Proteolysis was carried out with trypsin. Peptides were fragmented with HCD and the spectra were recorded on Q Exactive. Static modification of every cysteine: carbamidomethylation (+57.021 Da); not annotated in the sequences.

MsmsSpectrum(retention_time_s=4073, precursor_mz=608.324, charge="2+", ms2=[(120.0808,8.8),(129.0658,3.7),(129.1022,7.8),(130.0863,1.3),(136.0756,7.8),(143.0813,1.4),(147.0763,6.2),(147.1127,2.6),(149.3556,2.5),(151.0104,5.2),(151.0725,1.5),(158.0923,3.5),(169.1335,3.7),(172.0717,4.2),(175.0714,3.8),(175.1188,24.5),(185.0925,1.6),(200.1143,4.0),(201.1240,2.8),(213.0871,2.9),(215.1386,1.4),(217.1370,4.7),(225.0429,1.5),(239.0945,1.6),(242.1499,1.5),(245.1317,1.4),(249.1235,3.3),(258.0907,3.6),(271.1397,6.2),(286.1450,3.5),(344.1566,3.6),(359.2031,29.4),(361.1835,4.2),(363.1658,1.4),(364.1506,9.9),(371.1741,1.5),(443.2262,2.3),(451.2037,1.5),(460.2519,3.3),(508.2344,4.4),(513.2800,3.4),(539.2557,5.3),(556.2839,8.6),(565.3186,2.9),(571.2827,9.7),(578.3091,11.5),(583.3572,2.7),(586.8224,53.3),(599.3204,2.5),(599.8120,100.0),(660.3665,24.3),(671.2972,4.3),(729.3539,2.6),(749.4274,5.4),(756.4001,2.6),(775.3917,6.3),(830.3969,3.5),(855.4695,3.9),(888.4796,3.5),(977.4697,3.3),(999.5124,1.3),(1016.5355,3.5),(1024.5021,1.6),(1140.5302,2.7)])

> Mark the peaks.
y1 175.1188, y3 361.1835, y4 460.2519, y6 660.3665, y7 775.3917, y8 888.4796, y9 1016.5355, b1 200.1143, b4 556.2839, b6 756.4001, b7 855.4695, y1-NH3 158.0923, y3-NH3 344.1566, y4-NH3 443.2262, y9-NH3 999.5124, b4-NH3 539.2557, b9-NH3 1024.5021, prec-H2O++ 599.3204, prec-NH3++ 599.8120, int(SI) 201.1240, int(QL) 242.1499

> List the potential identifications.
(carb)-RQLDSIVGER (strong, 90%)

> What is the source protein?
Keratin, type II cytoskeletal 5 (KRT5, P13647), residues 228 to 237; it is shared, with other genes numbering 2.

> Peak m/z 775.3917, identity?
m/z: 775.3917 | Ion: y7 | Description: the last 7 residues (DSIVGER), charge 1+